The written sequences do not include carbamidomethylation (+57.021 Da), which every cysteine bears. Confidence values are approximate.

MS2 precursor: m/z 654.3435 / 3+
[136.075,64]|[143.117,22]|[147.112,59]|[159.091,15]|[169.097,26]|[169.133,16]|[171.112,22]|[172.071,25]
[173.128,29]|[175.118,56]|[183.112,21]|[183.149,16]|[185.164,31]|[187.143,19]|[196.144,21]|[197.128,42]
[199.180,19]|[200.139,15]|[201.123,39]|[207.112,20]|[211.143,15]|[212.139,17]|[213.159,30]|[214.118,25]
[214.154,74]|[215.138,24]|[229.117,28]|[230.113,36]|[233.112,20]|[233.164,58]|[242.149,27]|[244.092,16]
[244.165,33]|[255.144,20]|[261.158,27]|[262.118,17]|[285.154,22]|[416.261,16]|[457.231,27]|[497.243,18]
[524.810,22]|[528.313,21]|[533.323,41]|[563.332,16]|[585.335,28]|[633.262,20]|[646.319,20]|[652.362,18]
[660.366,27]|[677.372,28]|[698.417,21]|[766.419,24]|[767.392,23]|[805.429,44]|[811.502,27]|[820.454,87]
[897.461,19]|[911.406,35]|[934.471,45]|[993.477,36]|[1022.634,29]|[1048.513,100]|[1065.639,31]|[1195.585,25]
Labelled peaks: 147.112 = y1 +K, 652.362 = y5, 820.454 = y7 +PA, 214.118 = b2 +VN, 766.419 = b7, 457.231 = b8²⁺ +M(ox), 646.319 = b12-H2O²⁺, 136.075 = imm. Y
Putative peptide: VNGRPLEM(ox)VEPATLQYK
Confidence in the match: 0.90
Runners-up: none
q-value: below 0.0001
Protein: Small ribosomal subunit protein uS9 (RPS16, A0A671XB65)
Order taken from the database: V1-N2, G3-E7, V9-E10, P11-A12, T13-Y16

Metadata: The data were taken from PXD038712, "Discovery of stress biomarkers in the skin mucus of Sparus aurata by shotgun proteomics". Sample organism: Sparus aurata. Sample conditions: material: skin mucus; treatment: hypoxia. Proteins were subjected to digestion with trypsin. Acquisition was done on Q Exactive.